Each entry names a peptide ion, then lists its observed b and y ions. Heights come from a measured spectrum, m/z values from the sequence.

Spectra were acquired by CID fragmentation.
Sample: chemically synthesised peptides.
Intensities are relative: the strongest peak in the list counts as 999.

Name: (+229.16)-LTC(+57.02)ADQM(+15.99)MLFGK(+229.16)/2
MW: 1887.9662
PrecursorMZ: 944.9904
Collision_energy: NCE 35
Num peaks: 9
343.254 125 b1
376.276 125 y1
433.297 250 y2
580.366 250 y3
693.450 125 y4
790.397 999 b5
824.490 125 y5
918.455 500 b6
1099.584 375 y7

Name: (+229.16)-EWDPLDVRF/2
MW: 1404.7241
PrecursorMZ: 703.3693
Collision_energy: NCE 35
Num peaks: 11
322.187 10 y2
359.213 40 b1
421.256 719 y3
545.292 20 b2
620.830 80 b8^2
660.319 999 b3
746.420 749 y6
870.456 20 b5
985.483 769 b6
1047.526 20 y8
1084.551 20 b7

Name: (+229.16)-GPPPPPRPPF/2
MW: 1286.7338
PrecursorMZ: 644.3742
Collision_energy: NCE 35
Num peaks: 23
263.139 190 y2
287.192 509 b1
307.176 10 y5^2
355.703 140 y6^2
360.192 549 y3
384.244 250 b2
404.229 300 y7^2
452.756 160 y8^2
464.782 999 b7^2
481.297 50 b3
501.282 340 y9^2
513.308 60 b8^2
516.293 40 y4
561.835 390 b9^2
578.350 40 b4
613.346 629 y5
675.403 10 b5
710.398 180 y6
772.456 20 b6
807.451 430 y7
904.504 460 y8
928.557 380 b7
1001.557 789 y9

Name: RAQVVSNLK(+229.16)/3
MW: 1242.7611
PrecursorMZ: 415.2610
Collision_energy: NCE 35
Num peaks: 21
228.146 30 b2
245.184 50 y2^2
277.674 400 b5^2
302.205 110 y3^2
321.190 150 b6^2
345.721 210 y4^2
356.204 40 b3
376.276 999 y1
378.212 120 b7^2
395.255 80 y5^2
434.754 669 b8^2
444.789 20 y6^2
455.272 240 b4
489.360 140 y2
508.819 10 y7^2
544.337 20 y8^2
554.341 240 b5
603.403 40 y3
641.373 50 b6
690.435 60 y4
755.416 160 b7

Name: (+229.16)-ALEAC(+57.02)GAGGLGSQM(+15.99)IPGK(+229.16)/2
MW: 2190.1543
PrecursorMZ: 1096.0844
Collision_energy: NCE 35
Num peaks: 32
376.276 90 y1
414.291 50 b2
433.297 20 y2
530.350 999 y3
543.334 190 b3
614.371 100 b4
643.434 120 y4
774.402 130 b5
789.402 10 y14^2
790.469 50 y5
831.423 60 b6
902.460 230 b7
918.528 20 y6
959.482 100 b8
1005.560 40 y7
1016.503 120 b9
1062.582 120 y8
1129.587 150 b10
1175.666 30 y9
1186.609 50 b11
1232.687 50 y10
1273.641 40 b12
1289.708 100 y11
1360.746 20 y12
1401.699 80 b13
1417.767 60 y13
1548.735 80 b14
1577.798 40 y14
1648.835 60 y15
1661.819 310 b15
1777.877 20 y16
1815.893 20 b17

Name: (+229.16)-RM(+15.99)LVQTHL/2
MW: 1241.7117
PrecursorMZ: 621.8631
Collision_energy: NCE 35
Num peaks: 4
269.161 143 y2
487.786 143 b6^2
533.307 428 b2
556.316 999 b7^2

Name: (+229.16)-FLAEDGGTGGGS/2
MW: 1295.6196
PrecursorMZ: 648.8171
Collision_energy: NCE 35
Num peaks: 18
277.114 250 y4
377.239 208 b1
378.162 167 y5
435.183 125 y6
490.323 500 b2
492.205 208 y7
561.360 625 b3
607.232 416 y8
690.402 666 b4
736.274 291 y9
805.429 500 b5
807.312 291 y10
862.451 375 b6
919.472 500 b7
920.396 333 y11
1020.520 999 b8
1077.541 625 b9
1134.563 250 b10

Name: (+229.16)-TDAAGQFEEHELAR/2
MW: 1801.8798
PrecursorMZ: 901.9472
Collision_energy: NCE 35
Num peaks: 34
331.218 60 b1
359.240 260 y3
442.217 20 y7^2
446.245 599 b2
488.283 859 y4
515.751 170 y8^2
517.282 250 b3
579.781 60 y9^2
588.319 140 b4
608.291 999 y10^2
625.342 370 y5
643.810 30 y11^2
645.341 70 b5
658.309 120 b10^2
679.328 30 y12^2
722.831 589 b11^2
754.384 230 y6
773.399 350 b6
779.373 80 b12^2
814.891 240 b13^2
883.427 909 y7
920.468 250 b7
1030.495 110 y8
1049.510 250 b8
1158.554 100 y9
1178.553 260 b9
1215.575 180 y10
1286.612 190 y11
1315.612 30 b10
1357.650 619 y12
1444.654 80 b11
1472.676 100 y13
1557.738 20 b12
1628.775 110 b13

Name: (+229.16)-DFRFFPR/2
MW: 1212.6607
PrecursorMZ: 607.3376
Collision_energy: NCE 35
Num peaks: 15
272.172 30 y2
345.197 250 b1
361.708 30 y5^2
398.221 20 b4^2
419.240 20 y3
435.243 999 y6^2
471.755 30 b5^2
492.266 20 b2
520.282 60 b6^2
566.309 70 y4
648.367 20 b3
795.435 20 b4
869.478 240 y6
942.503 20 b5
1039.556 30 b6

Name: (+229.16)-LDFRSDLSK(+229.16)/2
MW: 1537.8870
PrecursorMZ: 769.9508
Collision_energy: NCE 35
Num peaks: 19
343.254 20 b1
376.276 110 y1
458.281 200 b2
463.308 50 y2
482.258 20 b6^2
541.314 999 y7^2
576.392 390 y3
582.317 10 b8^2
598.827 60 y8^2
605.350 20 b3
691.419 170 y4
778.451 80 y5
848.483 10 b5
934.552 20 y6
963.510 300 b6
1076.594 30 b7
1081.620 230 y7
1163.626 40 b8
1196.647 30 y8

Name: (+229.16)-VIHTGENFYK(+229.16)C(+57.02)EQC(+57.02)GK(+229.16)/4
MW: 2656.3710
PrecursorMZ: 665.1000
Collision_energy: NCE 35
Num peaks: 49
290.194 120 b3^2
297.168 80 y3^2
329.239 70 b1
340.718 180 b4^2
361.197 30 y4^2
369.229 100 b5^2
376.276 110 y1
425.718 20 y5^2
433.297 999 y2
442.323 230 b2
456.577 20 y7^3
490.772 509 b7^2
505.733 60 y6^2
510.932 90 y8^3
549.980 839 b10^3
559.955 70 y9^3
564.306 719 b8^2
579.382 569 b3
593.328 769 y3
597.969 170 y10^3
603.324 210 b11^3
640.983 460 y11^3
645.838 180 b9^2
646.338 909 b12^3
680.429 110 b4
684.362 649 y7^2
689.024 879 b13^3
693.673 569 y13^3
721.386 340 y4
737.451 70 b5
739.359 30 y14^3
742.368 350 b14^3
761.375 50 b15^3
765.894 999 y8^2
777.054 30 y15^3
824.467 190 b10^2
839.428 340 y9^2
850.429 110 y5
866.493 60 b6
896.450 689 y10^2
904.482 60 b11^2
960.971 230 y11^2
969.003 170 b12^2
980.536 100 b7
989.482 310 y12^2
1010.460 170 y6
1033.032 110 b13^2
1040.006 130 y13^2
1127.605 30 b8

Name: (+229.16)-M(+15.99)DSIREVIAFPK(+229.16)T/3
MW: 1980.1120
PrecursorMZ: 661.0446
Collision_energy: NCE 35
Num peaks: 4
574.376 500 y3
630.845 166 b9^2
704.379 333 b10^2
745.451 999 y11^2